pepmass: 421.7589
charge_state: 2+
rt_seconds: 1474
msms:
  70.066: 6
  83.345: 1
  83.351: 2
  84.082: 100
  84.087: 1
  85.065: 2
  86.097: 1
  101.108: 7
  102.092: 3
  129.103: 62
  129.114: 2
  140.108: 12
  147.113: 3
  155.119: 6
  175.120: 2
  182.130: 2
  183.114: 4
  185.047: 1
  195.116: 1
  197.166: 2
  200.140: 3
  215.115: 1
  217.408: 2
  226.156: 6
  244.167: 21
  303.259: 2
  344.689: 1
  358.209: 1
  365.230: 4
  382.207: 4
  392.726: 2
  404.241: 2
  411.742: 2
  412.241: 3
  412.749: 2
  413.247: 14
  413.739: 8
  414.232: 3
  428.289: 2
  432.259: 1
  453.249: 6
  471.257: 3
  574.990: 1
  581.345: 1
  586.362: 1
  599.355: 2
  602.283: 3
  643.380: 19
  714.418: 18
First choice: KAGGTK(+56.03)PK (prob. 0.80)
Explained peaks:
70.07  immonium P
84.08  immonium K-NH3
101.11  a1
129.10  y1-H2O
147.11  y1
182.13  b2-H2O
183.11  b2-NH3
200.14  b2
226.16  y2-H2O
244.17  y2
413.25  precursor-NH3 2+
428.29  y3
581.35  b6-H2O
586.36  y5
599.36  b6
643.38  y6
714.42  y7

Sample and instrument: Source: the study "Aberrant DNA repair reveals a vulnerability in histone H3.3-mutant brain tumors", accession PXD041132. Source organism: Homo sapiens. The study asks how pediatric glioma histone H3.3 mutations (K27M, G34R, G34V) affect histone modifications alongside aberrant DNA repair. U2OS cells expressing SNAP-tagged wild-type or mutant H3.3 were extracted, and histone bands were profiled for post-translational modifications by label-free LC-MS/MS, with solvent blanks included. Experimental condition: strain: U2OS; material: cells (histone gel bands from total extract). Protein digestion was performed with trypsin. Instrument and fragmentation method: Q Exactive HF, HCD.